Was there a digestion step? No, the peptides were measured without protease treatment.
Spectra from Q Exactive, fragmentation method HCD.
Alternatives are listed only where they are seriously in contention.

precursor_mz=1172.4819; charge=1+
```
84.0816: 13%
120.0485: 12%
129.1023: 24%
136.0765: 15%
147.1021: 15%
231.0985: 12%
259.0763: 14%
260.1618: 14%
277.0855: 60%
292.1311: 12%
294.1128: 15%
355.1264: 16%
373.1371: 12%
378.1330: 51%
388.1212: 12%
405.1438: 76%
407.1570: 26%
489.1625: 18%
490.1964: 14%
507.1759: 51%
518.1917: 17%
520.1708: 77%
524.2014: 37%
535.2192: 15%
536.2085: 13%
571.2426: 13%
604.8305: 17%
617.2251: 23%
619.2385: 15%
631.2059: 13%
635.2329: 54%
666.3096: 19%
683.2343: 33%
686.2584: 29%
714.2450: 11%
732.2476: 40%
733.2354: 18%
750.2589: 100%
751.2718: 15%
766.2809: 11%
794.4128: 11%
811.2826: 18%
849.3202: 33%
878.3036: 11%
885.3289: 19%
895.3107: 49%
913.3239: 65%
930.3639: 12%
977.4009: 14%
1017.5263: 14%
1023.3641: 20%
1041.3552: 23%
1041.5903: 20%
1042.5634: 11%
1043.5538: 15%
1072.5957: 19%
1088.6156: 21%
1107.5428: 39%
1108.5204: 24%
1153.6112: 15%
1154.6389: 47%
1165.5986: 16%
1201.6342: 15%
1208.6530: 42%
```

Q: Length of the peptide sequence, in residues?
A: Number of residues: 9.

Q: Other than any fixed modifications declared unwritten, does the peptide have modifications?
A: Yes, it carries oxidation on M3.

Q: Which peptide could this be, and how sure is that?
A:
* TEM[+15.9949]EQDYQL (99%)

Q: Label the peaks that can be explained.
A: 260.1618 = y2, 666.3096 = y5, 231.0985 = b2, 378.1330 = b3, 507.1759 = b4, 635.2329 = b5, 750.2589 = b6, 913.3239 = b7, 489.1625 = b4-H2O, 617.2251 = b5-H2O, 686.2584 = b6-CH4SO, 732.2476 = b6-H2O, 733.2354 = b6-NH3, 895.3107 = b7-H2O, 1023.3641 = b8-H2O, 885.3289 = a7, 355.1264 = internal-EQD-H2O, 373.1371 = internal-EQD, 405.1438 = internal-M[+15.9949]EQ, 407.1570 = internal-QDY, 520.1708 = internal-M[+15.9949]EQD, 136.0765 = immonium Y